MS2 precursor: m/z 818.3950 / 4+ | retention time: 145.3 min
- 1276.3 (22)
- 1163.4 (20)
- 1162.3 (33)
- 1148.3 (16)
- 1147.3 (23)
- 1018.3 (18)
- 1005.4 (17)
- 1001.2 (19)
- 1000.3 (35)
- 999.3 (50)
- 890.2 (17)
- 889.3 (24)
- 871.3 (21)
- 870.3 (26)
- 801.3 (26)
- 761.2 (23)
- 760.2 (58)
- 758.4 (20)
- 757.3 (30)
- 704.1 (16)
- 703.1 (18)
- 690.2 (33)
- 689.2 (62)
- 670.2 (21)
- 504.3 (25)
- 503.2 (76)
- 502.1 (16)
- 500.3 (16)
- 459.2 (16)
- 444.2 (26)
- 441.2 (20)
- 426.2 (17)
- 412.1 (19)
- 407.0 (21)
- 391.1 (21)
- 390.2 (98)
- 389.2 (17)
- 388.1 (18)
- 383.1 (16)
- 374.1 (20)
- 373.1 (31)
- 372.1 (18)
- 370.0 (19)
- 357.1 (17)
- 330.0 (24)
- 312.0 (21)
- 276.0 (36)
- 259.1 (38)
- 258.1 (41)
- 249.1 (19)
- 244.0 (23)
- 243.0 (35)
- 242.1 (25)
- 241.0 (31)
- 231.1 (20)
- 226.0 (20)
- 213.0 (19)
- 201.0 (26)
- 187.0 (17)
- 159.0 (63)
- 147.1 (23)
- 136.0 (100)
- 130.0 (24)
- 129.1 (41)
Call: GLKLEESLEYLQFMQNAEEEEAWINEK (high)
PTMs: none
Elemental formula: C145H220N34O50S
Error: +2.2 ppm
Bonds covered: 16 of 26
Organism: Homo sapiens
Measured neutral mass: 3269.551 Da
Fragment annotation: 129.1 is y1-H2O, 136.0 is Y immonium, 147.1 is y1, 159.0 is W immonium, 276.0 is y2, 390.2 is y3, 391.1 is y3 iso1, 412.1 is b4, 500.3 is b9 2+, 503.2 is y4, 504.3 is y4 iso1, 670.2 is b6, 689.2 is y5, 690.2 is y5 iso1, 757.3 is b7, 760.2 is y6, 761.2 is y6 iso1, 870.3 is b8, 889.3 is y7, 890.2 is y7 iso1, 999.3 is b9, 1000.3 is b9 iso1, 1018.3 is y8, 1147.3 is y9, 1148.3 is y9 iso1, 1162.3 is b10, 1163.4 is b10 iso1, 1276.3 is y10

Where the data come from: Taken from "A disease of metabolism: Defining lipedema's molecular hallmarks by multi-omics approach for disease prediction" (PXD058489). The sample comes from Homo sapiens. Sample details: run type: fraction series; material: subcutaneous adipose tissue; fraction: gel slice 1. Digestion enzyme: trypsin. Data were collected on Orbitrap Fusion Lumos. Fragments were measured at unit resolution, so match them within 0.5 m/z.